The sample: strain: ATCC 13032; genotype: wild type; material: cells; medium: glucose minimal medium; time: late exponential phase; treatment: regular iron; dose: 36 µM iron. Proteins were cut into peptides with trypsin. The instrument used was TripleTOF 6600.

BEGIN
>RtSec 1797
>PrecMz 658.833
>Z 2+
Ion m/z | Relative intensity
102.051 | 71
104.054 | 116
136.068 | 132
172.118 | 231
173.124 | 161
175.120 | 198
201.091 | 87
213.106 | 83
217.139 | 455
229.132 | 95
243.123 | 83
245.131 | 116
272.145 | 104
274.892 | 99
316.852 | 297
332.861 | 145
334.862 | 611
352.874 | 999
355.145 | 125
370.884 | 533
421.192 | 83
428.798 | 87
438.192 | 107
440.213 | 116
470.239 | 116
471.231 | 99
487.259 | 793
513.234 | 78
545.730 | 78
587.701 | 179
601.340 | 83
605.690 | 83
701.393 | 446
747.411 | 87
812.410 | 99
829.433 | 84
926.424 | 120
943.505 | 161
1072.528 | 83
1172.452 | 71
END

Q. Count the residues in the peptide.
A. 11 residues.

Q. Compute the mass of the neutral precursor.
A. Take the m/z, subtract 1.00728, multiply what remains by 2, and you get 1315.651 Da.

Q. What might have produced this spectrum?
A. MLENQTIPTNR (confident)

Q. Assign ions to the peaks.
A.
* 104.054 = immonium M
* 175.120 = y1
* 217.139 = a2
* 245.131 = b2
* 470.239 = y4-NH3
* 487.259 = y4
* 701.393 = y6
* 812.410 = b7-H2O
* 943.505 = y8
* 1072.528 = y9